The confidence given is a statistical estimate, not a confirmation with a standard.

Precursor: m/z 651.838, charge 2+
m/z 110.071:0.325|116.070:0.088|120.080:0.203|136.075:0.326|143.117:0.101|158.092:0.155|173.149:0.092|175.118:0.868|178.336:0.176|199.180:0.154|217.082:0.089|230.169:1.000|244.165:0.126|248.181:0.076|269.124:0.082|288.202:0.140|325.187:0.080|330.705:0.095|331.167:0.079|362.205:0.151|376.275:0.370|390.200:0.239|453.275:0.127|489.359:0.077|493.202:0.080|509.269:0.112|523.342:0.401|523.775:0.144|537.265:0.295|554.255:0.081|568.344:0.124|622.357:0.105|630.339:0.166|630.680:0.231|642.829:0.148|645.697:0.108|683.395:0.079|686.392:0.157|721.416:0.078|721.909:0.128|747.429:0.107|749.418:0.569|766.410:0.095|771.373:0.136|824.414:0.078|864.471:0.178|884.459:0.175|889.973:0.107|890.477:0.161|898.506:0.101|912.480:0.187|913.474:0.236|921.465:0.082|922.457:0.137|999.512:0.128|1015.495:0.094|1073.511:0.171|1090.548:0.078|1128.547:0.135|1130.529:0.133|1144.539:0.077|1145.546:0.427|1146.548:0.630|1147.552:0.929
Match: [+229.1629]-C[+57.0215]FLVYSER - 99%
Formula: C56[13C]4H92N13[15N]O16S | Monoisotopic mass: 1301.6641 Da | Explained intensity: 39% | Bond coverage: 6 of 7 | Protein match: Ribonucleoprotein PTB-binding 1 (RAVER1, Q8IY67) | Residues: 161-168 | Order not fixed by the main ion series: L3-V4
Annotation:
175.118,y1
554.255,y4
766.410,y6
913.474,y7
390.200,b1
537.265,b2
749.418,b4
912.480,b5
999.512,b6
1128.547,b7
158.092,y1-17
362.205,a1
509.269,a2
622.357,a3
642.829,p-18^2+
120.080,imm(F)
136.075,imm(Y)
230.169,intact tag

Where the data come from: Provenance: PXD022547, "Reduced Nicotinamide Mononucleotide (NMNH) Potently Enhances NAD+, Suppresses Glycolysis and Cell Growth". Derived from Homo sapiens. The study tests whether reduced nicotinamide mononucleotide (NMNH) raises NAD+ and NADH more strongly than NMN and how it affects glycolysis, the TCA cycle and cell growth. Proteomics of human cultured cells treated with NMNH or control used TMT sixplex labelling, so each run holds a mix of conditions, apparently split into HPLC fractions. Conditions of this sample: material: cultured cells. The digestion used trypsin. Data were collected with HCD fragmentation on Orbitrap Fusion Lumos.